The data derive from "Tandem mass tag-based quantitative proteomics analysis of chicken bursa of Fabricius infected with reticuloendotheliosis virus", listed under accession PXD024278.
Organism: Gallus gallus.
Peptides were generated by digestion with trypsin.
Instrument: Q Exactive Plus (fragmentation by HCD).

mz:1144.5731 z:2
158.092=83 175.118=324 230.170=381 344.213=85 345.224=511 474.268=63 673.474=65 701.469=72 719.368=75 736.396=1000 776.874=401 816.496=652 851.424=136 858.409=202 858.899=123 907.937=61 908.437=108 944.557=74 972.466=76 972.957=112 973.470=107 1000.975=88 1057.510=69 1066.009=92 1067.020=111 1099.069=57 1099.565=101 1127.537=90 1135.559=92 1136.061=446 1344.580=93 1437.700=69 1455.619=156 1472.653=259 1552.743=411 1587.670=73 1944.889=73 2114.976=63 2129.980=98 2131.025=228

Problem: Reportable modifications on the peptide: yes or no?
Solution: Yes. Modification list: a TMT 6/10/11-plex tag on the N-terminus, a TMT 6/10/11-plex tag on K2 and carbamidomethylation on C6.

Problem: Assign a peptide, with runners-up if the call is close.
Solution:
1. [TMT6plex]-NK[TMT6plex]DQGC[Carbamidomethyl]FEDYVEGLR	near certain

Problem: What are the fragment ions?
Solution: 736.396 [y6], 816.496 [b3], 345.224 [y3], 1136.061 [precursor-NH3++], 1552.743 [b9], 776.874 [b9++], 230.170 [cleaved tag], 175.118 [y1], 1472.653 [y12], 858.409 [b10++], 1455.619 [y12-NH3], 851.424 [y7], 972.957 [y14++], 908.437 [b11++ 13C], 1344.580 [y11], 1135.559 [precursor-H2O++], 1127.537 [y9], 1000.975 [b13++], 344.213 [b1], 158.092 [y1-NH3], 972.466 [b12++], 719.368 [b8++], 944.557 [b4], 1587.670 [y13], 701.469 [b2], 1057.510 [b14++], 1437.700 [b8], 673.474 [a2], 474.268 [y4], 907.937 [b11++]

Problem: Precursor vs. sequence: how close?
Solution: The theoretical m/z is 1144.5727, which gives an error of +0.3 ppm.